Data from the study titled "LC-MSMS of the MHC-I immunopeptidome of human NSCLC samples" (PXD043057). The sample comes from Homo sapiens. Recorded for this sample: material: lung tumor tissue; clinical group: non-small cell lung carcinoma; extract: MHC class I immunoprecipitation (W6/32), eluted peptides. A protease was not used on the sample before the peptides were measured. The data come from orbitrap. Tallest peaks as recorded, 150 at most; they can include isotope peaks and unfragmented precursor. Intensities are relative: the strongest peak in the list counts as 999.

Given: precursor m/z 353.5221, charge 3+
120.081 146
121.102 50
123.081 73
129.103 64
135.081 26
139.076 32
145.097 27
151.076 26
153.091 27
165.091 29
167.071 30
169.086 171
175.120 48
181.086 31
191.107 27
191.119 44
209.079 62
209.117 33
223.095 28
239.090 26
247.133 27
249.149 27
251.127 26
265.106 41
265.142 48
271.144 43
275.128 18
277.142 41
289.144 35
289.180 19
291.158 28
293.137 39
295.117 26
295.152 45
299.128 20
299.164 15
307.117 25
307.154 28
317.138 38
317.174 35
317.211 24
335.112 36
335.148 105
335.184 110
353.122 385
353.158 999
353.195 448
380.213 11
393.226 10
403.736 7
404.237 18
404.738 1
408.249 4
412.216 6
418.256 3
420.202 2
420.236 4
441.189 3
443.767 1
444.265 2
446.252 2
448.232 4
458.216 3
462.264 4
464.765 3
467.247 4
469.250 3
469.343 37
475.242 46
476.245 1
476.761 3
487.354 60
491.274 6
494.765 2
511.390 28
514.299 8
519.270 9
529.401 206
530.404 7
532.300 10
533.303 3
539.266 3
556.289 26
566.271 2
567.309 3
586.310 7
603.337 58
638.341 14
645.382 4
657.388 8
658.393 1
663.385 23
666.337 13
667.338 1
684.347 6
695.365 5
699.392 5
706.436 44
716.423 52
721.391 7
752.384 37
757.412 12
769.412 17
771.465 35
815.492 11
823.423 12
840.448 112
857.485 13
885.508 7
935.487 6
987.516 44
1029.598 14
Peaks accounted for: 120.081 is F immonium, 840.448 is y7, 175.120 is y1, 191.119 is a2, 987.516 is y8, 752.384 is y6-NH3, 556.289 is y4, 769.412 is y6, 638.341 is a6, 666.337 is b6, 823.423 is y7-NH3, 393.226 is y3, 412.216 is y7-NH3²⁺, 695.365 is y5-NH3, 539.266 is y4-NH3, 667.338 is b6 M+1
Proposed peptide: AFAGRYAFR (0.99)
Modifications: none
Chemical formula: C50H71N15O11
Monoisotopic mass: 1057.5457 Da
Intensity explained: 11%
Bond coverage: 6 of 8
Protein: DnaJ homolog subfamily C member 15 (DNAJC15, Q9Y5T4)
Residues: 51-59
Protein's organism: Homo sapiens
Observed mass: 1057.544 Da
Stretches of unproven order: G4-R5, A7-F8